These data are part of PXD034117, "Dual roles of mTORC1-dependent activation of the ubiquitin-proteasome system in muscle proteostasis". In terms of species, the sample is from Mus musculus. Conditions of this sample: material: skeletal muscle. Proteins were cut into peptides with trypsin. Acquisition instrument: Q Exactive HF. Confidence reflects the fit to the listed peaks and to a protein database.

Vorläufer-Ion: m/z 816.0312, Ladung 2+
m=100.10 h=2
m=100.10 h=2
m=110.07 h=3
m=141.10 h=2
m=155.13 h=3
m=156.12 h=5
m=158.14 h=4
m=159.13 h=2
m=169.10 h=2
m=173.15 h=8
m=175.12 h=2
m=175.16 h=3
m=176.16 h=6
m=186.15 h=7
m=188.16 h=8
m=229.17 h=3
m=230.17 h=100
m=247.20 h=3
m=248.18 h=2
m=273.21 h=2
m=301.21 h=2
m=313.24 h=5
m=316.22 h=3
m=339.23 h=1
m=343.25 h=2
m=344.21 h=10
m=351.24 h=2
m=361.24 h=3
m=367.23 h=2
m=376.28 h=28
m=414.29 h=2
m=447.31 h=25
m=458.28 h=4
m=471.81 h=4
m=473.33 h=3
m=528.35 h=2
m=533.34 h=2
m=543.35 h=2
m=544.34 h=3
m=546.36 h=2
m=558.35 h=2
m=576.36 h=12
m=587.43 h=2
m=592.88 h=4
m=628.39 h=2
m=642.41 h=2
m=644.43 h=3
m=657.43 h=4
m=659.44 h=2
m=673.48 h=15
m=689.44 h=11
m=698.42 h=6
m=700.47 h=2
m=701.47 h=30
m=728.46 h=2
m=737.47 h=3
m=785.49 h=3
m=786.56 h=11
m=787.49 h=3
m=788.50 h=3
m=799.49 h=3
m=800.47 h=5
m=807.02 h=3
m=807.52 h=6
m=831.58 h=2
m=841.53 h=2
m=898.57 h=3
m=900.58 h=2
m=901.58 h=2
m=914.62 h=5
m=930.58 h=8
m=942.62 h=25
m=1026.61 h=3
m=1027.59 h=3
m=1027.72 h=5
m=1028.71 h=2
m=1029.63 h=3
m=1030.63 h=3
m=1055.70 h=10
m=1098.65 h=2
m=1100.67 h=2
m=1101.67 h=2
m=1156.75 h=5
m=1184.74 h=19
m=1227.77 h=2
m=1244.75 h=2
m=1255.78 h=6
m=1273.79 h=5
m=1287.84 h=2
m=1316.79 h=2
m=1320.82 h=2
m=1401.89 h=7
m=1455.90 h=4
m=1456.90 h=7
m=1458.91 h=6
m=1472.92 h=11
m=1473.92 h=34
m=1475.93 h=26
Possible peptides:
1) [TMT6plex]-NK[TMT6plex]IQLEAK[TMT6plex] 98%
Formula: C65[13C]12H134N15[15N]3O19
Monoisotopic mass: 1630.0386 Da
Share of listed intensity explained: 56%
Precursor neutral mass: 1630.048 Da
Peak identities:
230.17,intact tag
316.22,a1
344.21,b1
376.28,y1
447.31,y2
471.81,b4^2+
528.35,b5^2+
558.35,y3-H2O
576.36,y3
592.88,b6^2+
628.39,b7^2+
644.43,y7^2+
673.48,a2
689.44,y4
701.47,b2
786.56,a3
799.49,y5-H2O
800.47,y5-NH3
807.02,prec-H2O^2+
807.52,prec-NH3^2+
914.62,a4
930.58,y6
942.62,b4
1055.70,b5
1156.75,a6
1184.74,b6
1255.78,b7
1287.84,y7